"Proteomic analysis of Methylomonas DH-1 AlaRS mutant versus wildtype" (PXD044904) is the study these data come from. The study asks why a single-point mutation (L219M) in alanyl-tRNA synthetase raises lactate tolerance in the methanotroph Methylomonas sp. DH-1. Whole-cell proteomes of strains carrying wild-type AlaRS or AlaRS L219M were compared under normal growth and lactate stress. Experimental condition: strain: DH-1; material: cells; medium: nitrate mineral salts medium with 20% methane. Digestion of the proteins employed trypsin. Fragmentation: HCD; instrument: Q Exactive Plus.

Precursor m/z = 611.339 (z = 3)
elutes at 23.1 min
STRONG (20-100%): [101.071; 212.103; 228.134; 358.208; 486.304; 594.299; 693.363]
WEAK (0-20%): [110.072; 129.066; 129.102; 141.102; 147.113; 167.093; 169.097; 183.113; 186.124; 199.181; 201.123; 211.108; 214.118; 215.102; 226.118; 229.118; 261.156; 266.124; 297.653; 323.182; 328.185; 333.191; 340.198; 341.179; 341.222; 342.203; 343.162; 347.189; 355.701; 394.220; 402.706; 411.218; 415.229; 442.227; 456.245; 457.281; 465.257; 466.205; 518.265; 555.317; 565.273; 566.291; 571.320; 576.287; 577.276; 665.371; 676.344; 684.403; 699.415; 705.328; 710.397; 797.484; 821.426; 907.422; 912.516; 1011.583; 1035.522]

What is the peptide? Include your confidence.
[Carbamidomethyl]-KHAAEVQVDLINVPNK
Assignment confidence: strong
Competing matches: none close

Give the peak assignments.
immonium Q 101.071
immonium H 110.072
y1-H2O 129.102
y1 147.113
b1 186.124
EV-CO internal 201.123
EV-H2O internal 211.108
PN internal 212.103
NV internal 214.118
VD internal 215.102
VQ internal 228.134
EV internal 229.118
y2 261.156
b5++ 297.653
b2 323.182
VDL internal 328.185
y3-H2O 340.198
y3-NH3 341.179
DLI internal 342.203
QVD internal 343.162
b6++ 347.189
y3 358.208
b3 394.220
b7-NH3++ 402.706
b7++ 411.218
VQVD internal 442.227
EVQV internal 456.245
y4 457.281
b4 465.257
b9++ 518.265
b10-NH3++ 566.291
y5 571.320
b5-H2O 576.287
b5-NH3 577.276
b5 594.299
a6 665.371
b6-NH3 676.344
y6 684.403
b6 693.363
y7 797.484
b7 821.426
y8 912.516
y9 1011.583
b9 1035.522